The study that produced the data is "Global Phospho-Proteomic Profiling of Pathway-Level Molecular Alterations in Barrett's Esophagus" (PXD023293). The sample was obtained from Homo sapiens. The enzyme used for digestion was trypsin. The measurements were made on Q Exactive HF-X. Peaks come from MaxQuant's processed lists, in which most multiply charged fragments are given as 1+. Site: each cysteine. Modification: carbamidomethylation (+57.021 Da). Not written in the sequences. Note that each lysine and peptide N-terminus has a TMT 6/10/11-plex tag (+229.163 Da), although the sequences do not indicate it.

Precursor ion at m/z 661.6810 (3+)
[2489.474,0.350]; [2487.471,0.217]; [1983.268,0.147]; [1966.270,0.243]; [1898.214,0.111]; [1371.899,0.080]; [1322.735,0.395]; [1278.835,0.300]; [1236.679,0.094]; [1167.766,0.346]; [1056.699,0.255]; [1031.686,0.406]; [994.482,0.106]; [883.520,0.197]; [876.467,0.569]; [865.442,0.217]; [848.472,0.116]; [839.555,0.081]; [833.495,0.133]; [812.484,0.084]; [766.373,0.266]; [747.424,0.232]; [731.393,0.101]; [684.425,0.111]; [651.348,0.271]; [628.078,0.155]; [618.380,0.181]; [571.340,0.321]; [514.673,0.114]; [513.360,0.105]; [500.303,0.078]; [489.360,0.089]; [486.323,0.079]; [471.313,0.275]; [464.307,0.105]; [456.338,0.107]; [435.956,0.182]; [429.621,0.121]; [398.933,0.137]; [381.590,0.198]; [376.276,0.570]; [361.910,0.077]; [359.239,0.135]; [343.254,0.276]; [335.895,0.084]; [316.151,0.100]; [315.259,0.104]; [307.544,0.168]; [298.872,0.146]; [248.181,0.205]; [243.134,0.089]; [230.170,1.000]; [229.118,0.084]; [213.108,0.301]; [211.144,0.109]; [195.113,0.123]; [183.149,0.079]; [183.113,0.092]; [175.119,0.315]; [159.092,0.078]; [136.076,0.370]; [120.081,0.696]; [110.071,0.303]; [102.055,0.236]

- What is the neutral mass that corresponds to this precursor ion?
  Evaluating 3 × (m/z − 1.00728) gives 1982.021 Da.

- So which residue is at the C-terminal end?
  The residue is arginine (R).

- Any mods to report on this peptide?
  No, none.

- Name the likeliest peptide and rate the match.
  LQFEELEVDYEAIR
Match probability: 99%

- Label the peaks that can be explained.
  102.06,immonium E
120.08,immonium F
136.08,immonium Y
175.12,y1
230.17,tag ion
315.26,a1
343.25,b1
359.24,y3
471.31,b2
618.38,b3
651.35,y5
747.42,b4
766.37,y6
848.47,a5
865.44,y7
876.47,b5
994.48,y8